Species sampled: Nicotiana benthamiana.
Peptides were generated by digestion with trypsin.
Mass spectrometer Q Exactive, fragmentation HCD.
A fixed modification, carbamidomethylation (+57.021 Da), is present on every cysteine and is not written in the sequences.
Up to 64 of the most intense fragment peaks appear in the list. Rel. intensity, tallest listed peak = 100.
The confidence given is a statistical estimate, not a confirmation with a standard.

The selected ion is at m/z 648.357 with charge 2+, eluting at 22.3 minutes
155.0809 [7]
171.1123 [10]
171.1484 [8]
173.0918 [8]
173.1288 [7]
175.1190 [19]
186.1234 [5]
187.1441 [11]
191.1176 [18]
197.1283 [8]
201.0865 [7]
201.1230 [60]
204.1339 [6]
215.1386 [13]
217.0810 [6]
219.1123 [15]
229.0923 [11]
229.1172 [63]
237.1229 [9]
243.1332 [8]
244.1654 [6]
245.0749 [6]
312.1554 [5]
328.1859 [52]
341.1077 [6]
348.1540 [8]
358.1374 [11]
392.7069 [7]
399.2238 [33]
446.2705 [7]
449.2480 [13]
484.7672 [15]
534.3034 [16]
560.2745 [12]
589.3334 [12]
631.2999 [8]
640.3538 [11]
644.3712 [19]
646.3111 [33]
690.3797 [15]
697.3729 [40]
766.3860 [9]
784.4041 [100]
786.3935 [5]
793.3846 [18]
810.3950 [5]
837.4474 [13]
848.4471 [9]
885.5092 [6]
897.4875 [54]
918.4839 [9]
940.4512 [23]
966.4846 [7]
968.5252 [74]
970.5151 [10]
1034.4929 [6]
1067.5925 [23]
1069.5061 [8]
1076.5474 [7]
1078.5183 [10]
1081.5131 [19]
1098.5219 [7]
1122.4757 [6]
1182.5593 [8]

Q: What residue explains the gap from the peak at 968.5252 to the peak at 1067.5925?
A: Gap 99.0673: valine (V), residue mass 99.0684.

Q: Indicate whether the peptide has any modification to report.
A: Negative.

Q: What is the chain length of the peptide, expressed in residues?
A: Residues: 13.

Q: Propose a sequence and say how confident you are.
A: DIVALSGGHTLGR (0.99)

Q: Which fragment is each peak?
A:
| m/z | ion |
|---|---|
| 784.4041 | y8 |
| 968.5252 | y10 |
| 229.1172 | b2 |
| 201.1230 | a2 |
| 897.4875 | y9 |
| 328.1859 | b3 |
| 697.3729 | y7 |
| 399.2238 | b4 |
| 1067.5925 | y11 |
| 175.1190 | y1 |
| 534.3034 | y11 2+ |
| 484.7672 | y10 2+ |
| 449.2480 | y9 2+ |
| 640.3538 | y6 |
| 171.1123 | VA internal |
| 392.7069 | y8 2+ |
| 446.2705 | y4 |
Further peaks fit a co-eluting peptide: ITDEFTGAGSIGK, charge 2, m/z 648.33; its peaks: y2 204.1339, b2 215.1386, y7 589.3334, y8 690.3797, y9 837.4474, y10 966.4846, y11 1081.5131, y12 1182.5593